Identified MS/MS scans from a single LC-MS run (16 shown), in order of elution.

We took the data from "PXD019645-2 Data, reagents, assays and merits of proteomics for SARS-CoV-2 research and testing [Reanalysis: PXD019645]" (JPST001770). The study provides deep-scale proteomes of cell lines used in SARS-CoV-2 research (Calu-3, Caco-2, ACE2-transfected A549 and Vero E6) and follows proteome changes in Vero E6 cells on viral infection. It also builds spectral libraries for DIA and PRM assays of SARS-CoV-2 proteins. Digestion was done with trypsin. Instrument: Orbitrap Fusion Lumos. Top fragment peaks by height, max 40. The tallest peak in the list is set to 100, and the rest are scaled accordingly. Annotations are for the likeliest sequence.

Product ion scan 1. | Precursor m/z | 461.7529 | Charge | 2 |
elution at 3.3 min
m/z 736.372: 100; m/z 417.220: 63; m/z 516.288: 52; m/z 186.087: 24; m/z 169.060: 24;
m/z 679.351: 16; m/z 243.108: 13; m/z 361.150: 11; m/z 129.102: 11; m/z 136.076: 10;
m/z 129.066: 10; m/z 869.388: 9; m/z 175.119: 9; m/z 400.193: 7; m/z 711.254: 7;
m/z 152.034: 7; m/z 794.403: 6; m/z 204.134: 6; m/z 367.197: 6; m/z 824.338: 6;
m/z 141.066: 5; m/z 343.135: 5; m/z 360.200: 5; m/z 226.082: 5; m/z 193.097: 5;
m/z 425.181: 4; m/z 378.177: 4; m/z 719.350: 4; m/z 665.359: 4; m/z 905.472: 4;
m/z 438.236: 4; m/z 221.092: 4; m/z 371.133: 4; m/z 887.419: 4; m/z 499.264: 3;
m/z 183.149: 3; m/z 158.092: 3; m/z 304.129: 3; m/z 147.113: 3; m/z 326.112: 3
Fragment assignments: 129.102 -> y1-H2O, 136.076 -> Y immonium, 147.113 -> y1, 204.134 -> y2, 367.197 -> y3, 438.236 -> y4, 665.359 -> y6, 794.403 -> y7
ID: KENLAYGK (confidence 0.90)
Intensity explained: 11%; Neutral mass: 921.491 Da

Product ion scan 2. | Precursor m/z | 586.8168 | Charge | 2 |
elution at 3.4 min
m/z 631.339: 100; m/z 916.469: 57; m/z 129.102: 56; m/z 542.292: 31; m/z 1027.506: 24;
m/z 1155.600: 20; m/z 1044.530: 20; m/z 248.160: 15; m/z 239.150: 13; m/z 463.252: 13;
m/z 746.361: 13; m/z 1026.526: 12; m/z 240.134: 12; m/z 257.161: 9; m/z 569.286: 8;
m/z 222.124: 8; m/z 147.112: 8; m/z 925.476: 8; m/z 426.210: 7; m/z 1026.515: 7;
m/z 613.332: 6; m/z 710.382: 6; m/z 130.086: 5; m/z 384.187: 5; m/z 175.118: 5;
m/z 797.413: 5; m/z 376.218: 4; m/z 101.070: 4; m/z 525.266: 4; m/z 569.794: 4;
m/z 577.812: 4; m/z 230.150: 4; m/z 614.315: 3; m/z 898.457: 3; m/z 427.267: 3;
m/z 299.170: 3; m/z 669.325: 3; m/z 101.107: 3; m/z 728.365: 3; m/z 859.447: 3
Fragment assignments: 101.070 -> Q immonium, 101.107 -> a1, 129.102 -> y1-H2O, 130.086 -> y1-NH3, 147.112 -> y1, 230.150 -> y2-H2O, 239.150 -> b2-H2O, 240.134 -> b2-NH3, 248.160 -> y2, 257.161 -> b2, 299.170 -> int. QGL, 376.218 -> y3, 384.187 -> int. PASQ, 427.267 -> b4, 463.252 -> y4, 525.266 -> b5-NH3, 542.292 -> b5, 577.812 -> precursor-H2O++, 613.332 -> y6-H2O, 614.315 -> y6-NH3, 631.339 -> y6, 710.382 -> b7, 728.365 -> y7-H2O, 746.361 -> y7, 797.413 -> b8, 859.447 -> y8, 898.457 -> y9-H2O, 916.469 -> y9, 925.476 -> b9, 1026.526 -> b10, 1027.506 -> y10-NH3, 1044.530 -> y10
ID: KQGLDPASQTK (confidence 0.99)
Intensity explained: 88%; Neutral mass: 1171.619 Da

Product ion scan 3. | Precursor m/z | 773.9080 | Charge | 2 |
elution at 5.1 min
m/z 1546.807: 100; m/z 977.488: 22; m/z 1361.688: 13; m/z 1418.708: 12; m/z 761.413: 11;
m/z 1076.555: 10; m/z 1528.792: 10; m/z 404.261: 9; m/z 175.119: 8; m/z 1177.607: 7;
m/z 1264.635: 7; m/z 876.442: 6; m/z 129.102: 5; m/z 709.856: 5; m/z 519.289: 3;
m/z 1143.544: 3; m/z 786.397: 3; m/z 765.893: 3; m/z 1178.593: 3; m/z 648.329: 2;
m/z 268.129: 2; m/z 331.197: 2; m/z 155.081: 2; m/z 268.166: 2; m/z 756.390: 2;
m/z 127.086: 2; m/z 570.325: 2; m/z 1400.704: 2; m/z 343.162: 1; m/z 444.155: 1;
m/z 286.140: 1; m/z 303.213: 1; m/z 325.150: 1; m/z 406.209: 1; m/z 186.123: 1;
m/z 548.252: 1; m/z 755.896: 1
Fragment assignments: 127.086 -> int. GP-CO, 155.081 -> int. GP, 175.119 -> y1, 186.123 -> b2, 268.129 -> int. PST-H2O, 286.140 -> int. PST, 303.213 -> y2, 343.162 -> int. GPST, 404.261 -> y3, 519.289 -> y4, 570.325 -> b6, 648.329 -> y5, 709.856 -> y13++, 761.413 -> y6, 786.397 -> b8, 876.442 -> y7, 977.488 -> y8, 1076.555 -> y9, 1143.544 -> b11, 1177.607 -> y10, 1264.635 -> y11, 1361.688 -> y12, 1400.704 -> y13-H2O, 1418.708 -> y13, 1546.807 -> precursor
ID: KGPSTVTDLEDTKR (confidence 0.99)
Intensity explained: 88%; Neutral mass: 1545.801 Da

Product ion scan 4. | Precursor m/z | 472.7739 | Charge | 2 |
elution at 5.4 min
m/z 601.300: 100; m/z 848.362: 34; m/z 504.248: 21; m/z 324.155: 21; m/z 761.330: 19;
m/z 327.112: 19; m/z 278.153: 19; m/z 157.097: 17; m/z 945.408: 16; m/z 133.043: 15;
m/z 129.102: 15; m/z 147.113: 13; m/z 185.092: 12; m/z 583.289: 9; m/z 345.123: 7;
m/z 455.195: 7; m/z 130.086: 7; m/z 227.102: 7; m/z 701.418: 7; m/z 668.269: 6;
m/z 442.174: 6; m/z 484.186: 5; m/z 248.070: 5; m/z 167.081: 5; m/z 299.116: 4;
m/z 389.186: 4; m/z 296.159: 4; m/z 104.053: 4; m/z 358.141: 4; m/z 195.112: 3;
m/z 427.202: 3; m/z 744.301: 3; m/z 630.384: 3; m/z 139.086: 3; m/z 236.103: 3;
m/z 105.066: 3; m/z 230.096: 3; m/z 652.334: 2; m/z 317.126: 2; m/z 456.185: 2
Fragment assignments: 129.102 -> y1-H2O, 130.086 -> y1-NH3, 147.113 -> y1, 227.102 -> b2-NH3, 630.384 -> y6, 701.418 -> y7
ID: DKALELGAK (confidence 0.90)
Intensity explained: 11%; Neutral mass: 943.533 Da

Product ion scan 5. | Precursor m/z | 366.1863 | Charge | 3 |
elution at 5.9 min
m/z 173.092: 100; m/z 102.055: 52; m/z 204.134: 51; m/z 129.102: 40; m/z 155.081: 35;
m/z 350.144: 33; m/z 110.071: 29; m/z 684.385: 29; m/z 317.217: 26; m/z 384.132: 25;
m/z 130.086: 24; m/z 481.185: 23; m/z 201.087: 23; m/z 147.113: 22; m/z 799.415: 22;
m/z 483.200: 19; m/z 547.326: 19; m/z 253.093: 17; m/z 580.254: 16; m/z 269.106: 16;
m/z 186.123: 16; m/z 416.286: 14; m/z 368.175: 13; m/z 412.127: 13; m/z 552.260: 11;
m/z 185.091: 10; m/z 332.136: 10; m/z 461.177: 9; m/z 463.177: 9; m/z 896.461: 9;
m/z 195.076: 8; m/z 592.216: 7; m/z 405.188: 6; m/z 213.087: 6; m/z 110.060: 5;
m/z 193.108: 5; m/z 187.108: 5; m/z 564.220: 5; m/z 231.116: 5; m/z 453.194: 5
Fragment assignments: 102.055 -> E immonium, 110.071 -> H immonium, 129.102 -> y1-H2O, 130.086 -> y1-NH3, 147.113 -> y1, 173.092 -> a2, 185.091 -> int. PD-CO, 186.123 -> y2-H2O, 187.108 -> y2-NH3, 201.087 -> b2, 204.134 -> y2, 213.087 -> int. PD, 231.116 -> int. MV, 253.093 -> int. DH, 269.106 -> int. HM, 317.217 -> y3, 350.144 -> int. PDH, 368.175 -> int. HMV, 384.132 -> int. DHM, 416.286 -> y4, 481.185 -> int. PDHM, 483.200 -> int. DHMV, 547.326 -> y5, 580.254 -> int. PDHMV, 684.385 -> y6, 799.415 -> y7, 896.461 -> y8
ID: AEPDHMVLGK (confidence 0.99)
Intensity explained: 84%; Neutral mass: 1095.537 Da

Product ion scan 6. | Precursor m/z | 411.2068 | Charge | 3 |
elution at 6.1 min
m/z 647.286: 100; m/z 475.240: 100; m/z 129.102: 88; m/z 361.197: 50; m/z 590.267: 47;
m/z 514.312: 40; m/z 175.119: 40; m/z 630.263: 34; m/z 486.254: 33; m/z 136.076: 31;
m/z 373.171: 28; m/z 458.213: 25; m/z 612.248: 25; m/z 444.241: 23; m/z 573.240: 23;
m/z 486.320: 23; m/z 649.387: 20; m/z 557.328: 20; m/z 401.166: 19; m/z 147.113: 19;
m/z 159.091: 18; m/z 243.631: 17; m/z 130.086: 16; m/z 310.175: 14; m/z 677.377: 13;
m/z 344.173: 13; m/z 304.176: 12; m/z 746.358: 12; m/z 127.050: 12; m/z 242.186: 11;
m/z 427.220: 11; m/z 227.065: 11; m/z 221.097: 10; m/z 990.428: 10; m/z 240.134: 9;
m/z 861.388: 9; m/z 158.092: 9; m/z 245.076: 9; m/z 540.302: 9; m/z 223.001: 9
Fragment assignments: 158.092 -> y1-NH3, 159.091 -> W immonium, 175.119 -> y1, 227.065 -> int. ED-H2O, 242.186 -> b2, 243.631 -> b4++, 245.076 -> int. ED, 344.173 -> y2-NH3, 361.197 -> y2, 373.171 -> int. KED, 401.166 -> int. EDVG, 458.213 -> y3-NH3, 475.240 -> y3, 486.254 -> b4, 573.240 -> y4-NH3, 590.267 -> y4, 630.263 -> y5-NH3, 647.286 -> y5, 746.358 -> y6, 861.388 -> y7, 990.428 -> y8
ID: IKEDVGDNWR (confidence 0.98)
Intensity explained: 61%; Neutral mass: 1230.599 Da

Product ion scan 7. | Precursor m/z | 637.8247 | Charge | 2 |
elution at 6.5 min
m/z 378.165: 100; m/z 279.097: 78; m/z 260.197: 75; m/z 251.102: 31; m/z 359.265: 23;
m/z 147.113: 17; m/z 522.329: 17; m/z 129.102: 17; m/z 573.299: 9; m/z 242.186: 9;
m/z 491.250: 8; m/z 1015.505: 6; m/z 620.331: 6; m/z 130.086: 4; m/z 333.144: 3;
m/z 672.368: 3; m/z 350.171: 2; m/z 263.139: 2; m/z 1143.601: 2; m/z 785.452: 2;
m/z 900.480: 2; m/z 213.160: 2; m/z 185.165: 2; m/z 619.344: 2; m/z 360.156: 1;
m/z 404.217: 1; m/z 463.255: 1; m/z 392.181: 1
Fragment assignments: 573.299 -> y5, 672.368 -> y6, 785.452 -> y7, 900.480 -> y8, 1015.505 -> y9, 1143.601 -> y10
ID: MKDDLVPETAR (confidence 0.90)
Intensity explained: 6%; Neutral mass: 1273.635 Da

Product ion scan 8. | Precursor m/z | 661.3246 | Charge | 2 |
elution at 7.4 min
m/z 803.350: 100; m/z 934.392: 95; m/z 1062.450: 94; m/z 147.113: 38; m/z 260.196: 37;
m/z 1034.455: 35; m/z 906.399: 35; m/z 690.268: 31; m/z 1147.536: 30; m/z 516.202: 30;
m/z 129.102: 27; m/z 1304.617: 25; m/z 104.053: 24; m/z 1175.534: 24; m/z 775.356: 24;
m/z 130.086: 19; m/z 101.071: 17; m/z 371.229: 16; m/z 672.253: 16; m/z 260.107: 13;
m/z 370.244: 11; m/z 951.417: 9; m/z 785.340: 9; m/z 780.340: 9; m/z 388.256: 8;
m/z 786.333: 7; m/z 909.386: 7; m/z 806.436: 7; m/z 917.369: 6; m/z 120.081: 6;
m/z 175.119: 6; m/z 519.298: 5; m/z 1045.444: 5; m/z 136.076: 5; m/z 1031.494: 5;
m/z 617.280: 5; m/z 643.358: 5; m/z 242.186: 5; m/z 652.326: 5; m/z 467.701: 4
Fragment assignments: 101.071 -> Q immonium, 104.053 -> M immonium, 129.102 -> y1-H2O, 130.086 -> y1-NH3, 147.113 -> y1, 242.186 -> y2-H2O, 260.107 -> int. MQ, 260.196 -> y2, 370.244 -> y3-H2O, 371.229 -> y3-NH3, 388.256 -> y3, 467.701 -> b8++, 516.202 -> b4, 519.298 -> y4, 672.253 -> b6-H2O, 690.268 -> b6, 775.356 -> a7, 785.340 -> b7-H2O, 786.333 -> b7-NH3, 803.350 -> b7, 806.436 -> y7, 906.399 -> a8, 917.369 -> b8-NH3, 934.392 -> b8, 1034.455 -> a9, 1062.450 -> b9, 1147.536 -> y10-H2O, 1175.534 -> b10
ID: RDEDSSLMQLK (confidence 0.99)
Intensity explained: 89%; Neutral mass: 1320.635 Da

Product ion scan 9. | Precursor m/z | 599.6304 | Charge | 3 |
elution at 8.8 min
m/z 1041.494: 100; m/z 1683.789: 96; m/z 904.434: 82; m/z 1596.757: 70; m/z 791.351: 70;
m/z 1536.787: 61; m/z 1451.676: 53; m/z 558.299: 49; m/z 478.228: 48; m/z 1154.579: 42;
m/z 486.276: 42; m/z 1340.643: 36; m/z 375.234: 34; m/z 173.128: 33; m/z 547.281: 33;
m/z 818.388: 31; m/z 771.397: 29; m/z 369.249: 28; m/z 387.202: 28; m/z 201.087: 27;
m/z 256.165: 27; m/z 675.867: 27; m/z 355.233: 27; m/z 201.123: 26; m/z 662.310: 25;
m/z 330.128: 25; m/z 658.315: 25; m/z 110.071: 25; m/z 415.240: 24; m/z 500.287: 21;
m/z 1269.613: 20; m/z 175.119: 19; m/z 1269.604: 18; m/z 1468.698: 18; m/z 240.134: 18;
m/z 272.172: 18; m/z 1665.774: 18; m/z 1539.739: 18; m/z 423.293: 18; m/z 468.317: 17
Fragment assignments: 110.071 -> H immonium, 173.128 -> a2, 175.119 -> y1, 201.123 -> b2, 240.134 -> b3-H2O, 375.234 -> y3, 547.281 -> y5, 662.310 -> y6, 791.351 -> y7, 904.434 -> y8, 1041.494 -> y9, 1154.579 -> y10, 1269.604 -> y11, 1340.643 -> y12, 1451.676 -> y13-NH3, 1468.698 -> y13, 1539.739 -> y14, 1596.757 -> y15, 1665.774 -> y16-H2O, 1683.789 -> y16
ID: LSGAQADLHIEDGDSIR (confidence 0.99)
Intensity explained: 59%; Neutral mass: 1795.869 Da

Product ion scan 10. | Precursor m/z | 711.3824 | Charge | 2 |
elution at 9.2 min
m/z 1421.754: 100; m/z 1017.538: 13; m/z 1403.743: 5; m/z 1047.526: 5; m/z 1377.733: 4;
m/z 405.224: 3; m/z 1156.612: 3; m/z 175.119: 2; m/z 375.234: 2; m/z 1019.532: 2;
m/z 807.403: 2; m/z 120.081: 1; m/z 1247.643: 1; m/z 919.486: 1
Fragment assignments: 120.081 -> F immonium, 175.119 -> y1, 375.234 -> y3, 405.224 -> b3, 807.403 -> y7, 1017.538 -> y9, 1019.532 -> a9, 1047.526 -> b9, 1156.612 -> y10-NH3, 1247.643 -> b11, 1421.754 -> precursor
ID: FTRPLTMAELSR (confidence 0.90)
Intensity explained: 93%; Neutral mass: 1420.750 Da

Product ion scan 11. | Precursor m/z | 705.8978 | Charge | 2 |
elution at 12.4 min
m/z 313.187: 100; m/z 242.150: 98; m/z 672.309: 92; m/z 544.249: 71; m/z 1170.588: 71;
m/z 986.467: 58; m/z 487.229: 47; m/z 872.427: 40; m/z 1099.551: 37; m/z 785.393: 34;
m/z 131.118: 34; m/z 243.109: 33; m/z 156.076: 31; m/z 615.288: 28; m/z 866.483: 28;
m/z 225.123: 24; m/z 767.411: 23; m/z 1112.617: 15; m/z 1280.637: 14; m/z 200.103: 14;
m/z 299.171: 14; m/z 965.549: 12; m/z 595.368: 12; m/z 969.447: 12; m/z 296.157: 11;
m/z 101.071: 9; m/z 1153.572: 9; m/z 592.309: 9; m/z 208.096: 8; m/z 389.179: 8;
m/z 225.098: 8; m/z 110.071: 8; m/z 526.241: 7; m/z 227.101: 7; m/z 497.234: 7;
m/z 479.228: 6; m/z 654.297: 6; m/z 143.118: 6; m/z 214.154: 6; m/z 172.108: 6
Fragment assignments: 101.071 -> Q immonium, 110.071 -> H immonium, 143.118 -> a2, 299.171 -> b3, 595.368 -> y5, 767.411 -> y7, 866.483 -> y8, 965.549 -> y9, 1112.617 -> y10
ID: GLQFVVGDGLHLR (confidence 0.90)
Intensity explained: 12%; Neutral mass: 1409.781 Da

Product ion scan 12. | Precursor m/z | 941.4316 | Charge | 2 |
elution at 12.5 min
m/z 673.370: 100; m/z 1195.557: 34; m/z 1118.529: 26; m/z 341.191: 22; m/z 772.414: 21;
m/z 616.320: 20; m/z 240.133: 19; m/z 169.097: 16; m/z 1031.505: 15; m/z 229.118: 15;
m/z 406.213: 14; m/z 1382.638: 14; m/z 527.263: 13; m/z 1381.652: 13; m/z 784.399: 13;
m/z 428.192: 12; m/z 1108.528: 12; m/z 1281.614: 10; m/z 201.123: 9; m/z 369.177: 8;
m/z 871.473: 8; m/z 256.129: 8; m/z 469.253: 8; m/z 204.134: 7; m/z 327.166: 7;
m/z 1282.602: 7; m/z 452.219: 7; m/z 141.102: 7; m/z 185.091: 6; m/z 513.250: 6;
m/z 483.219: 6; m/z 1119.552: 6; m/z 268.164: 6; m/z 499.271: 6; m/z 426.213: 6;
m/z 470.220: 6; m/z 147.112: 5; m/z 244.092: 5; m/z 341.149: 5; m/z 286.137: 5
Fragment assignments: 147.112 -> y1, 240.133 -> int. PAA, 244.092 -> b3-H2O, 256.129 -> int. SPA, 268.164 -> int. PGL, 327.166 -> int. SPAA, 341.149 -> b4-H2O, 406.213 -> y3, 426.213 -> int. PAAW, 483.219 -> b6-H2O, 527.263 -> int. PGLC(+57.02)V, 673.370 -> y6, 784.399 -> y7-NH3, 1108.528 -> y9, 1195.557 -> y10, 1381.652 -> y11
ID: SSSPAAWSC(+57.02)FQPGLC(+57.02)VK (confidence 0.90)
Intensity explained: 50%; Neutral mass: 1880.849 Da

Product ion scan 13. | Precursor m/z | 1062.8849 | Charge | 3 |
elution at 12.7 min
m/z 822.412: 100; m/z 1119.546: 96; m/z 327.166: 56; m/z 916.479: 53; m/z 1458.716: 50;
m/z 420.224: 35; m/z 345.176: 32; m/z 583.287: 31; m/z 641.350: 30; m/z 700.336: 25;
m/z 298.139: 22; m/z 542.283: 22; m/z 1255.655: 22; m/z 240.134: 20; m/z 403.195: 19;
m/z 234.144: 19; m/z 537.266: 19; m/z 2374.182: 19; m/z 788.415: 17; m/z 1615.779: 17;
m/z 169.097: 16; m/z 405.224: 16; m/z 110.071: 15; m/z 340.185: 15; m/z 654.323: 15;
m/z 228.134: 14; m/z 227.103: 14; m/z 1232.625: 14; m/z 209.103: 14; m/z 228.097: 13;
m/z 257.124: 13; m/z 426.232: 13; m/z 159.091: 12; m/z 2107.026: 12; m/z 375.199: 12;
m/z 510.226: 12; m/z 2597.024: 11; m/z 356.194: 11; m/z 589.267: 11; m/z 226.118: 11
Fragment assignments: 110.071 -> H immonium, 159.091 -> W immonium, 169.097 -> b2-H2O, 226.118 -> b3-H2O, 227.103 -> int. PE, 228.134 -> int. VQ, 234.144 -> y2, 240.134 -> int. PAA, 257.124 -> int. QQ, 298.139 -> int. PAE, 327.166 -> b4-H2O, 340.185 -> int. PEL, 345.176 -> b4, 356.194 -> int. VQQ, 375.199 -> int. VFQ, 403.195 -> y3-NH3, 405.224 -> int. PAVH, 420.224 -> y3, 426.232 -> b5-H2O, 537.266 -> int. PAEPAA, 542.283 -> int. PAVHH, 583.287 -> y4, 641.350 -> int. PAVHHV, 654.323 -> y5, 822.412 -> y7, 1119.546 -> y10, 1232.625 -> y11, 1458.716 -> y13, 2107.026 -> y18, 2374.182 -> y21
ID: VSGTVQQLPAVHHVFQPELPAEPAAYWSK (confidence 0.90)
Intensity explained: 80%; Neutral mass: 3185.633 Da

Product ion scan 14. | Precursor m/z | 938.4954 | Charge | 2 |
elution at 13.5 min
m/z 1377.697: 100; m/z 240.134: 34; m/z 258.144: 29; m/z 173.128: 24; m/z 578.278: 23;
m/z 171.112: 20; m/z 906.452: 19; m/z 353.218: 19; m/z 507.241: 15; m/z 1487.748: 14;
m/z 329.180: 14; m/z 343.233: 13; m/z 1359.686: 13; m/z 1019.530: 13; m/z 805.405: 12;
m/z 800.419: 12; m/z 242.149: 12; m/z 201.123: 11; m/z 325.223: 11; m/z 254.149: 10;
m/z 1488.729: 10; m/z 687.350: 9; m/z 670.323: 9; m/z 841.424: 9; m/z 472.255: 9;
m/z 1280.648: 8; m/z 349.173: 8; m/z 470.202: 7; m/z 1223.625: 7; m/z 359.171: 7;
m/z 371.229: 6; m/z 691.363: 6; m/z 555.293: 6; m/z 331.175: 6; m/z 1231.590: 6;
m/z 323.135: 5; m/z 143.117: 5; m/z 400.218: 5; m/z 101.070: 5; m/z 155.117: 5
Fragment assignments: 101.070 -> Q immonium, 143.117 -> a2, 171.112 -> b2, 173.128 -> int. SI-CO, 201.123 -> int. SI, 240.134 -> b3-H2O, 242.149 -> int. IQ, 258.144 -> b3, 329.180 -> int. SIQ, 343.233 -> a4, 349.173 -> y3, 353.218 -> b4-H2O, 359.171 -> int. PGGF, 371.229 -> b4, 400.218 -> int. ASIQ, 472.255 -> int. PGGFL, 507.241 -> y5, 578.278 -> y6, 691.363 -> y7, 805.405 -> y8, 906.452 -> y9, 1019.530 -> y10, 1223.625 -> y12, 1280.648 -> y13, 1359.686 -> y14-H2O, 1377.697 -> y14, 1487.748 -> y15-H2O, 1488.729 -> y15-NH3
ID: VASIQPGGFLTNIAGTSDK (confidence 0.99)
Intensity explained: 83%; Neutral mass: 1874.976 Da

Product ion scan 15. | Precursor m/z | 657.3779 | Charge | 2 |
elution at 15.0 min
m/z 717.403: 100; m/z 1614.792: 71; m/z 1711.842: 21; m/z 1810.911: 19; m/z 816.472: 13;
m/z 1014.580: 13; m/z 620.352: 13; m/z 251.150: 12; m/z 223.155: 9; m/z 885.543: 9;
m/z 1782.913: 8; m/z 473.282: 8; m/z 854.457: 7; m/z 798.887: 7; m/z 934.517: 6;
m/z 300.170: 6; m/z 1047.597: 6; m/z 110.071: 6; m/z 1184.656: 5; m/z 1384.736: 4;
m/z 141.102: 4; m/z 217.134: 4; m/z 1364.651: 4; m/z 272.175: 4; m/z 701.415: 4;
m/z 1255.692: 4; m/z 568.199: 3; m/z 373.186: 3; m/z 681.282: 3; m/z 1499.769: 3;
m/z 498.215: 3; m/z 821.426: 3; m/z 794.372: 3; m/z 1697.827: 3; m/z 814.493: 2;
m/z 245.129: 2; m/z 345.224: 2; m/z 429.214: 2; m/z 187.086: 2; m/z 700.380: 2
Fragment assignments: 272.175 -> a2, 300.170 -> b2, 429.214 -> b3, 701.415 -> y6, 814.493 -> y7, 885.543 -> y8, 1014.580 -> y9
ID: LWEALEIAQLK (confidence 0.90)
Intensity explained: 10%; Neutral mass: 1312.741 Da
Further peaks fit a co-eluting peptide: HISC(+57.02)PLLILHAEDDPVVPFQLGR [z=4] - 251.150 -> b2, 345.224 -> y3, 473.282 -> y4, 498.215 -> b4, 620.352 -> y5, 717.403 -> y6, 816.472 -> y7, 934.517 -> b8, 1047.597 -> b9, 1184.656 -> b10, 1255.692 -> b11, 1384.736 -> b12, 1499.769 -> b13, 1614.792 -> b14, 1711.842 -> b15, 1810.911 -> b16

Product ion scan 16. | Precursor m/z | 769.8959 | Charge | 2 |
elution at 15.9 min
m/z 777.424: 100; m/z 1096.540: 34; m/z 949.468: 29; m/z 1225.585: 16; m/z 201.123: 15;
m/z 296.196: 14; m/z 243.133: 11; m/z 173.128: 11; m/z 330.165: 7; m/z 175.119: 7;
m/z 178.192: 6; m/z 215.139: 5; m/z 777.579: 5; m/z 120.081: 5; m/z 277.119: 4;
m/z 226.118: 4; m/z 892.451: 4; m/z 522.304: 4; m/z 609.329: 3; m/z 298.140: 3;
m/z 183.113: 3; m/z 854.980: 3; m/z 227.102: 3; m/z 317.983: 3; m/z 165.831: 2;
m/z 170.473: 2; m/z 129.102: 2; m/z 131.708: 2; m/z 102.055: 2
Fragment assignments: 102.055 -> E immonium, 120.081 -> F immonium, 173.128 -> a2, 175.119 -> y1, 183.113 -> b2-H2O, 201.123 -> b2, 215.139 -> int. LE-CO, 243.133 -> int. LE, 277.119 -> int. EF, 296.196 -> b3-H2O, 330.165 -> int. SLE, 522.304 -> y4, 609.329 -> y5, 777.424 -> y7, 892.451 -> y8, 949.468 -> y9, 1096.540 -> y10, 1225.585 -> y11
ID: LSLEFGDPASSLFR (confidence 0.99)
Intensity explained: 88%; Neutral mass: 1537.777 Da